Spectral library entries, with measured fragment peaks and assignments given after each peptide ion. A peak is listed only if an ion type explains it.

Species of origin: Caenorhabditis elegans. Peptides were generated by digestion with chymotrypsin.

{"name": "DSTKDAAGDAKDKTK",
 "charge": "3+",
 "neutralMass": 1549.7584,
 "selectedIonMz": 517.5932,
 "x": [690.415,1119.567,491.284,175.071,624.336,286.103,862.461,861.357,248.161,547.238,310.194,230.150,588.263,147.113,130.086,618.272,376.255,619.378,315.164,345.178],
 "int": [100.00,96.46,92.00,62.77,59.06,55.74,55.53,51.99,50.19,41.13,38.05,36.61,34.19,33.70,32.99,32.36,30.68,29.12,28.77,28.69],
 "label": ["y6","y11","y4","a2","y12++","b3-H2O","y8","b9","y2","b5","y5++","y2-H2O","b12++","y1","y1-NH3","b6","y3","y5","internal KDA","internal TKD"]}
Assignment confidence: almost certain

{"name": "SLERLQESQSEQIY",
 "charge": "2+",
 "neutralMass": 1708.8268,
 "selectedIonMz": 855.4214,
 "x": [1287.620,1071.543,1415.676,727.411,1259.623,943.484,1387.682,1140.566,1043.548,1158.578,345.141,173.129,1130.578,486.267,182.081,599.351,327.130,216.098,925.474,295.165,258.109,240.098,405.213,201.123,699.415,915.490,1053.531,579.792,214.155,1269.610,242.150,198.088],
 "int": [100.00,79.54,69.58,59.23,55.91,40.50,39.82,31.96,29.59,26.59,24.89,21.63,20.02,18.65,17.16,16.93,16.83,15.95,14.71,14.37,12.85,12.83,11.90,11.68,10.36,9.89,8.76,8.28,7.76,7.57,7.23,5.65],
 "label": ["b11","b9","b12","b6","a11","b8","a12","b10-H2O","a9","b10","internal QES","a2","a10","b4","y1","b5","internal QES-H2O","internal SQ","b8-H2O","y2","internal QE","internal QE-H2O","y3-H2O","b2","a6","a8","b9-H2O","b10++","internal LQ-CO","b11-H2O","internal LQ","internal SQ-H2O"]}
Assignment confidence: almost certain

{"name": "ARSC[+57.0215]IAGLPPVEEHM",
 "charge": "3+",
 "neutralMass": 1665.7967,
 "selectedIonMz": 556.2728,
 "x": [838.378,716.352,801.441,741.325,829.435,688.356,287.117,552.266,545.203,560.297,689.327,475.209,423.224,592.273,644.272,455.215,588.293,169.133,659.331,416.160,527.194,197.128,631.337,267.109],
 "int": [100.00,97.31,81.05,59.72,45.34,20.42,19.81,15.60,9.98,9.61,9.44,9.07,8.38,8.15,7.89,7.48,7.23,6.83,6.76,5.89,5.15,4.64,3.81,3.67],
 "label": ["y7","b7","a8","y6","b8","a7","y2","internal PPVEE","y4","a5","internal PPVEEH","b4","internal PPVE","internal PVEEH","y5","internal PVEE","b5","internal PV-CO","b6","y3","y4-H2O","internal PV","a6","internal EH"]}
Assignment confidence: almost certain

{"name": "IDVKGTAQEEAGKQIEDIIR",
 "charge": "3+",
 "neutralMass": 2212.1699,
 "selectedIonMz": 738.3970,
 "x": [342.203,1757.906,886.501,1886.003,758.443,1071.618,1142.655,229.118,401.288,645.359,227.176,199.180,1271.700,516.315,1400.741,175.119,1014.595,1868.985,1511.783,868.491,186.124,1985.074,1599.833,1700.890],
 "int": [100.00,73.86,65.68,64.76,62.52,61.22,51.35,49.63,45.57,38.50,36.62,36.07,32.07,24.37,20.50,18.40,17.65,17.45,15.85,15.03,14.29,13.31,12.87,11.87],
 "label": ["internal DII","y16","y7","y17","y6","y9","y10","b2","y3","y5","internal II","internal II-CO","y11","y4","y12","y1","y8","y17-NH3","y13-NH3","y7-H2O","internal KG","y18","y14","y15"]}
Assignment confidence: almost certain

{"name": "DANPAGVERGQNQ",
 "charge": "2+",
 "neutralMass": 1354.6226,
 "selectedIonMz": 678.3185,
 "x": [1055.524,887.434,958.470,731.344,1038.498,187.072,159.077,830.412,870.409,301.115,169.097,602.302,141.102,941.445,261.120,147.077,244.093,452.179,398.168,226.119,1067.523,1095.518,212.103,186.087,713.334,1037.513,325.188,1209.562],
 "int": [100.00,93.65,48.34,29.88,17.65,17.57,17.40,17.30,14.67,13.15,10.44,9.10,8.66,7.68,7.12,6.68,6.30,6.24,5.76,5.68,5.12,4.28,4.27,3.67,3.40,3.30,3.22,3.18],
 "label": ["y10","y8","y9","y6","y10-NH3","b2","a2","y7","y8-NH3","b3","internal PA","y5","internal PA-CO","y9-NH3","y2","y1","y2-NH3","b5-NH3","b4","internal PAG","a11","b11","internal NP","internal AN","y6-H2O","y10-H2O","internal PAGV","b12"]}
Assignment confidence: almost certain